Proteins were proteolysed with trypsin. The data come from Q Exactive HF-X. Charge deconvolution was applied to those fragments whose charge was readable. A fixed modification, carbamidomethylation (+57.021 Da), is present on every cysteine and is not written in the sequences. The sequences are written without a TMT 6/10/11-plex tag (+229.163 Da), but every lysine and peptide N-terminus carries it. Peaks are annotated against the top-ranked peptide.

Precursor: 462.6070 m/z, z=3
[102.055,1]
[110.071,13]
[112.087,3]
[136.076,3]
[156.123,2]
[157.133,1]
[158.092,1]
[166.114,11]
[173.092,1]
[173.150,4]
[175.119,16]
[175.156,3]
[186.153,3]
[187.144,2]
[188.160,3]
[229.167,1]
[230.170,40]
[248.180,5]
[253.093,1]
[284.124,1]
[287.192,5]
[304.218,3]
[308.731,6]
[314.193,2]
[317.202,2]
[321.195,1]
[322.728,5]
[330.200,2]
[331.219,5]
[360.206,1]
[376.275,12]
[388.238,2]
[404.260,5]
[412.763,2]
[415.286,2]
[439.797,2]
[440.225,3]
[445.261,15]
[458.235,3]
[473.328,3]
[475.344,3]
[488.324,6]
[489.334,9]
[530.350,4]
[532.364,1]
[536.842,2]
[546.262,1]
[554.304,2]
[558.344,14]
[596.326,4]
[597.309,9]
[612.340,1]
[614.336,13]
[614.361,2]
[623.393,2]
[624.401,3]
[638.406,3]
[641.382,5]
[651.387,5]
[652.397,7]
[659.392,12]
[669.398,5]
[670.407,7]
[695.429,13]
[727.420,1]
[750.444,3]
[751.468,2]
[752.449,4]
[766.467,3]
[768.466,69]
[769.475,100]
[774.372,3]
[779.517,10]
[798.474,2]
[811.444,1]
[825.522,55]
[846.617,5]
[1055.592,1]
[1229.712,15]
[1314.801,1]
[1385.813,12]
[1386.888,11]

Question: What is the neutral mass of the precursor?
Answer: 1384.799 Da; that is (m/z − 1.00728) times 3.

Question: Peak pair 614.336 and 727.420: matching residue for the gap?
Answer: The peaks are 113.084 apart, matching leucine or isoleucine (L/I) with residue mass 113.084.

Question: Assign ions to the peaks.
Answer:
  112.087 Imm-R-NH3
  158.092 y1-NH3
  166.114 y2^2+
  175.119 y1
  230.170 cleaved tag
  314.193 y2-NH3
  317.202 b1
  331.219 y2
  388.238 b2
  445.261 b3
  530.350 a4
  558.344 b4
  596.326 y5-H2O
  597.309 y5-NH3
  614.336 y5
  641.382 b5-H2O
  659.392 b5
  727.420 y6
  811.444 y7-NH3
  1055.592 b9
  1385.813 p

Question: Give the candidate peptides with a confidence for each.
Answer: SAGITLPADRR
Certainty: 0.99